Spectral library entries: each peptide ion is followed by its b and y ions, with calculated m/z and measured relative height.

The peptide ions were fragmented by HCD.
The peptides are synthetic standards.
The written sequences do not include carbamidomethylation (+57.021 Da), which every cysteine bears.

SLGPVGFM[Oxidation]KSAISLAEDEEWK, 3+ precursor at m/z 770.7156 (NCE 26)
147.113 74 y1
201.123 306 b2
258.145 87 b3
333.192 148 y2
355.198 12 b4
453.696 13 y7(2+)
454.266 124 b5
462.235 46 y3
467.247 11 b9(2+)
510.238 61 y8(2+)
546.281 183 b11(2+)
553.754 44 y9(2+)
591.277 90 y4
602.823 146 b12(2+)
610.296 24 y10(2+)
646.339 149 b13(2+)
658.356 38 b7
702.881 66 b14(2+)
706.304 172 y5
738.400 61 b15(2+)
753.378 60 y13(2+)
805.391 58 b8
826.895 17 y14(2+)
835.347 510 y6
900.430 67 y15(2+)
906.384 999 y7
928.940 257 y16(2+)
933.486 39 b9
978.475 55 y17(2+)
1019.468 267 y8
1027.001 130 y18(2+)
1055.512 464 y19(2+)
1091.555 332 b11
1106.500 598 y9
1204.639 83 b12
1219.584 116 y10
1291.672 47 b13

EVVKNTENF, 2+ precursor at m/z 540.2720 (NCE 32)
166.086 999 y1
229.118 456 b2
280.129 424 y2
328.187 67 b3
671.372 90 b6
752.357 423 y6
800.415 222 b7
851.426 488 y7
914.458 156 b8

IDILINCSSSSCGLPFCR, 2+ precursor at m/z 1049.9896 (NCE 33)
175.119 79 y1
229.118 159 b2
335.150 71 y2
342.202 756 b3
455.286 371 b4
482.218 34 y3
568.370 53 b5
579.271 999 y4
682.413 23 b6
692.355 42 y5
709.286 11 y12(2+)
749.376 121 y6
842.444 25 b7
909.407 96 y7
996.439 116 y8
1016.508 6 b9
1083.471 136 y9
1170.503 167 y10
1257.535 232 y11
1407.624 10 b13
1417.566 222 y12
1531.609 619 y13
1644.693 193 y14
1757.777 34 y15

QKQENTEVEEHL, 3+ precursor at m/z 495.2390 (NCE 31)
132.102 49 y1
257.161 21 b2
269.161 749 y2
313.661 58 y5(2+)
365.180 24 b6(2+)
385.219 50 b3
398.203 356 y3
479.235 56 b8(2+)
514.262 54 b4
527.246 608 y4
626.314 999 y5
628.305 111 b5
678.326 52 y11(2+)
755.357 316 y6
856.405 125 y7
858.395 44 b7
970.448 29 y8